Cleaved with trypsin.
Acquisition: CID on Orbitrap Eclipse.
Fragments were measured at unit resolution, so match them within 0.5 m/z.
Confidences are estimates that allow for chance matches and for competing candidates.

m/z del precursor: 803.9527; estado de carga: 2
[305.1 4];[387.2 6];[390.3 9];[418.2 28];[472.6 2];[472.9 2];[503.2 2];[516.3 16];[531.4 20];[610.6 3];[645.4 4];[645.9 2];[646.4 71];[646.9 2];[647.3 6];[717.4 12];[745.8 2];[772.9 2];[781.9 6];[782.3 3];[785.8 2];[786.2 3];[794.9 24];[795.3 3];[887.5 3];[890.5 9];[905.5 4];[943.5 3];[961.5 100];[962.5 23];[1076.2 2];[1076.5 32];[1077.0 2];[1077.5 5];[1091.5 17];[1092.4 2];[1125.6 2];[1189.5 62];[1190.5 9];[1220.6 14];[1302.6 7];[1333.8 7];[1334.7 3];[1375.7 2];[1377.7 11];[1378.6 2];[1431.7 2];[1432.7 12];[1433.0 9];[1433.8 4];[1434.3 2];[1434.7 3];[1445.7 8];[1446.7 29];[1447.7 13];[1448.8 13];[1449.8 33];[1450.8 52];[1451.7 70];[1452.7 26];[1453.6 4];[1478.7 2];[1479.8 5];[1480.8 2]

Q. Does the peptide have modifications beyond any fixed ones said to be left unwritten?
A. Yes, this peptide has a TMTpro tag on the N-terminus.

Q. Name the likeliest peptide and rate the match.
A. [+304.2071]-LIDASTGEELVR
Posterior probability: 0.99
Could also be: n/a

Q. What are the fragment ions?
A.
- 387.2: y3
- 390.3: a1
- 418.2: b1
- 516.3: y4
- 531.4: b2
- 645.4: y5
- 646.4: b3
- 717.4: b4
- 794.9: precursor-H2O²⁺
- 887.5: b6-H2O
- 890.5: y8
- 905.5: b6
- 943.5: y9-H2O
- 961.5: y9
- 1076.5: y10
- 1091.5: b8
- 1092.4: b8 iso1
- 1189.5: y11
- 1190.5: y11 iso1
- 1220.6: b9
- 1333.8: b10
- 1334.7: b10 iso1
- 1432.7: b11

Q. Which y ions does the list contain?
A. y3, y4, y5, y8, y9, y10 and y11.

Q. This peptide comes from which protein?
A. Tellurium resistance protein TerD (KY5_1814, A0A291Q5E9), residues 354 to 365.

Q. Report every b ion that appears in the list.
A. b1, b2, b3, b4, b6, b8, b9, b10 and b11.